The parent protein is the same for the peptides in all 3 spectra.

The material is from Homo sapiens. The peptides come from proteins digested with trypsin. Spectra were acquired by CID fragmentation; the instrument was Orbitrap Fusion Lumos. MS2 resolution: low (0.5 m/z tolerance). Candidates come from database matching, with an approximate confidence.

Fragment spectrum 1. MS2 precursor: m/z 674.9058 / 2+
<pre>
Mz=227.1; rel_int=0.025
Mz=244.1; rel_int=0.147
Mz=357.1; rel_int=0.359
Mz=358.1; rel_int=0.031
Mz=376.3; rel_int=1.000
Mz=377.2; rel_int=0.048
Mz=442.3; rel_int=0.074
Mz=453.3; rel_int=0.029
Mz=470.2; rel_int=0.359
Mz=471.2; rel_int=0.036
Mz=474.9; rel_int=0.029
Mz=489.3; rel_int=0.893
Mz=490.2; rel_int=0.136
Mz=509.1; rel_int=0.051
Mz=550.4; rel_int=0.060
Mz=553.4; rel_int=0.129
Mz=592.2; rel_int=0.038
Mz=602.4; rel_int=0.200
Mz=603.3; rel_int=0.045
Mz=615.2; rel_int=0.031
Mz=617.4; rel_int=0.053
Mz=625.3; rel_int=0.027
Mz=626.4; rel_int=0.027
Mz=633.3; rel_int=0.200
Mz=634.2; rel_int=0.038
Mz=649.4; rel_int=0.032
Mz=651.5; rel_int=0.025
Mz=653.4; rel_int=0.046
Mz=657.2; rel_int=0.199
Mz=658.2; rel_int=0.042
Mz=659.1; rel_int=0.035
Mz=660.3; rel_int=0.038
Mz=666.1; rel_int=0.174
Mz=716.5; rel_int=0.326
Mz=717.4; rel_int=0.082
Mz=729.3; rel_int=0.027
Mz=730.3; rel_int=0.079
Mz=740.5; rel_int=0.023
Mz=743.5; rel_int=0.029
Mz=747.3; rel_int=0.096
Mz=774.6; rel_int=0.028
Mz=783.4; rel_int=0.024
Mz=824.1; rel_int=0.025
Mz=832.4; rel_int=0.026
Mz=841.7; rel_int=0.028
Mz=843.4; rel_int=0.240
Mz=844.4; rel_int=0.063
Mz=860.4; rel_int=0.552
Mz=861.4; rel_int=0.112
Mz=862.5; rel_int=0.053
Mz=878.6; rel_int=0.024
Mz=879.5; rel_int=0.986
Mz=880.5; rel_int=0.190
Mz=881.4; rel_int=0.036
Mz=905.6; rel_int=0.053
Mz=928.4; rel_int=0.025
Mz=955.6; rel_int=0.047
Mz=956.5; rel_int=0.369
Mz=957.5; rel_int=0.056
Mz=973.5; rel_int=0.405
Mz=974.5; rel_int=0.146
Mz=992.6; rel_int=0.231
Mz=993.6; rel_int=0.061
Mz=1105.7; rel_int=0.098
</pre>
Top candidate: DQLIYNLLK[TMT6plex] (confidence 99%)
Fragment matches:
227.1 → b2-NH3
244.1 → b2
357.1 → b3
358.1 → b3 isotope
376.3 → y1
377.2 → y1 isotope
442.3 → a4
453.3 → b4-NH3
470.2 → b4
489.3 → y2
490.2 → y2 isotope
553.4 → y7 2+
602.4 → y3
603.3 → y3 isotope
615.2 → b5-H2O
617.4 → y8 2+
633.3 → b5
634.2 → b5 isotope
666.1 → precursor-H2O 2+
716.5 → y4
717.4 → y4 isotope
729.3 → b6-H2O
730.3 → b6-NH3
747.3 → b6
832.4 → a7
843.4 → b7-NH3
844.4 → b7-NH3 isotope
860.4 → b7
861.4 → b7 isotope
879.5 → y5
880.5 → y5 isotope
955.6 → b8-H2O
956.5 → b8-NH3
957.5 → b8-NH3 isotope
973.5 → b8
974.5 → b8 isotope
992.6 → y6
993.6 → y6 isotope
1105.7 → y7

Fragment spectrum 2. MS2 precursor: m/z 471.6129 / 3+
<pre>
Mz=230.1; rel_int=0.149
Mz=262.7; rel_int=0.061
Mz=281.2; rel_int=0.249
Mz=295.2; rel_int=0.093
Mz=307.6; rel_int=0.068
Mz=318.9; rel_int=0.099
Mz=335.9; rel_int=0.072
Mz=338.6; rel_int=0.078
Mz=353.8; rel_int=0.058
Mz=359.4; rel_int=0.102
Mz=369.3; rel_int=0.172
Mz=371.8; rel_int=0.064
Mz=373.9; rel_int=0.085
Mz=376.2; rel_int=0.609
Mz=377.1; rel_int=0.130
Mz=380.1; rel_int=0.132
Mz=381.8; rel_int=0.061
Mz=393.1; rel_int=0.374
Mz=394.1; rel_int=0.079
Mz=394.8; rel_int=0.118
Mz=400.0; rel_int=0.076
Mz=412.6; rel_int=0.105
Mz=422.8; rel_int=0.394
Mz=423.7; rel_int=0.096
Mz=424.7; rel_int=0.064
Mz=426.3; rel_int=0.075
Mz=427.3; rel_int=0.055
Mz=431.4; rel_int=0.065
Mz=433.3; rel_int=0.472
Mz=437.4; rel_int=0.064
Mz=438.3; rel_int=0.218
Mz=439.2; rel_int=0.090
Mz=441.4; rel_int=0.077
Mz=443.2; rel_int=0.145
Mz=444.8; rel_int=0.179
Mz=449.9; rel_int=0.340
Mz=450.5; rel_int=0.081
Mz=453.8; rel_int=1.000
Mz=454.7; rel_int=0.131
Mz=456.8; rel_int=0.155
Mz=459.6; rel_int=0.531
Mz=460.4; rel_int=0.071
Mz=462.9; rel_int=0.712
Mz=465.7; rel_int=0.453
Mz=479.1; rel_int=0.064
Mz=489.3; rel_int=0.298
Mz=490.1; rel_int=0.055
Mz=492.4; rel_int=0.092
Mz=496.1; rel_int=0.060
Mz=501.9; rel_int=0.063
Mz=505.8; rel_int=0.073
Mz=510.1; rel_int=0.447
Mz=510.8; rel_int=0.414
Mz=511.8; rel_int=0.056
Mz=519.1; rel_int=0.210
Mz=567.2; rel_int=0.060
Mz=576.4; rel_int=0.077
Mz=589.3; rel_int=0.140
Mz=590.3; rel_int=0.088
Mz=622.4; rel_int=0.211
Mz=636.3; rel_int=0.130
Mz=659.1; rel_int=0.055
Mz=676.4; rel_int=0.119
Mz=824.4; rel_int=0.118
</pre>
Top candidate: RVHPVSTM[Oxidation]IK[TMT6plex] (confidence 99%)
Fragment matches:
295.2 → b5 2+
318.9 → y3 2+
338.6 → b6 2+
369.3 → y4 2+
376.2 → y1
377.1 → y1 isotope
393.1 → b3
394.1 → b3 isotope
412.6 → y5 2+
462.9 → b8 2+
465.7 → precursor-H2O 3+
489.3 → y2
510.8 → y7 2+
589.3 → b5
636.3 → y3
676.4 → b6
824.4 → y5

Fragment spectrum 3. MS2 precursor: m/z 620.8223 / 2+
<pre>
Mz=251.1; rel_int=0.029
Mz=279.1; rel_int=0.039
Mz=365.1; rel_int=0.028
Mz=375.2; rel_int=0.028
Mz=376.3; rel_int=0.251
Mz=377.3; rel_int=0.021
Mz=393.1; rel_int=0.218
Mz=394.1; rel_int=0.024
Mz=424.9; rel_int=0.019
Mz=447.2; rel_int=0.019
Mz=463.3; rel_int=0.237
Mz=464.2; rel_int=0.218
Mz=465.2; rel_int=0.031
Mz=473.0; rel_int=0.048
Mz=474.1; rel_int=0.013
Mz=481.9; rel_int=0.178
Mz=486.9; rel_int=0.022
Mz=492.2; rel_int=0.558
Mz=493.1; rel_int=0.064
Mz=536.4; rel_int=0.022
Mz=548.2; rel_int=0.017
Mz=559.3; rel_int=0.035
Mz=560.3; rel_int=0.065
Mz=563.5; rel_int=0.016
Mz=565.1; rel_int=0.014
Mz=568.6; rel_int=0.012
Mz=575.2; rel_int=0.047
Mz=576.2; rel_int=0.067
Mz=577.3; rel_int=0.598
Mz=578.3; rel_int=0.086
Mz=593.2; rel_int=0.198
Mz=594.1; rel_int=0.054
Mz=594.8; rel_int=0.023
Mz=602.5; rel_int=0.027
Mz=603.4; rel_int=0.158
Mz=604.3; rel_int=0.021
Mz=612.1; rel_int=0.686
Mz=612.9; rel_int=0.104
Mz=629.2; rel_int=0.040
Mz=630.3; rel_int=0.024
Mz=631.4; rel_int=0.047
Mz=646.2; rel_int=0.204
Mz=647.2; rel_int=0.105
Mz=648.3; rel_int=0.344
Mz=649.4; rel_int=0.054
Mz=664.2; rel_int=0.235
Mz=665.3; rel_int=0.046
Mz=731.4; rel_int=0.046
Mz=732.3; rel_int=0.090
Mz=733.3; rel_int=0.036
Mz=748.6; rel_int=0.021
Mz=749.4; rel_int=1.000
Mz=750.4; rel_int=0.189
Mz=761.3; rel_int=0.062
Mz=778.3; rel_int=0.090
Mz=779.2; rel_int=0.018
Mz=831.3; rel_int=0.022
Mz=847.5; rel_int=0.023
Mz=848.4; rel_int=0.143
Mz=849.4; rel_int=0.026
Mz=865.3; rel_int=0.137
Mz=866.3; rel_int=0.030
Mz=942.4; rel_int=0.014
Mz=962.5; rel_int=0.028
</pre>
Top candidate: DYNVTANSK[TMT6plex] (confidence 99%)
Fragment matches:
251.1 → a2
279.1 → b2
365.1 → a3
376.3 → y1
377.3 → y1 isotope
393.1 → b3
394.1 → b3 isotope
463.3 → y2
481.9 → y7 2+
492.2 → b4
493.1 → b4 isotope
559.3 → y3-H2O
560.3 → y3-NH3
575.2 → b5-H2O
576.2 → b5-NH3
577.3 → y3
578.3 → y3 isotope
593.2 → b5
594.1 → b5 isotope
612.1 → precursor-H2O 2+
631.4 → y4-NH3
646.2 → b6-H2O
647.2 → b6-H2O isotope
648.3 → y4
649.4 → y4 isotope
664.2 → b6
665.3 → b6 isotope
731.4 → y5-H2O
732.3 → y5-NH3
733.3 → y5-NH3 isotope
749.4 → y5
750.4 → y5 isotope
761.3 → b7-NH3
778.3 → b7
779.2 → b7 isotope
848.4 → y6
849.4 → y6 isotope
865.3 → b8
866.3 → b8 isotope
962.5 → y7

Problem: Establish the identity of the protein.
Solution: L-lactate dehydrogenase A chain (LDHA, P00338).

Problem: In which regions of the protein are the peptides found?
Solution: DQLIYNLLK (6-14), DYNVTANSK (82-90), RVHPVSTMIK (269-278).

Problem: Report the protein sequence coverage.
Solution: They account for 28 of the protein's 332 residues (8%).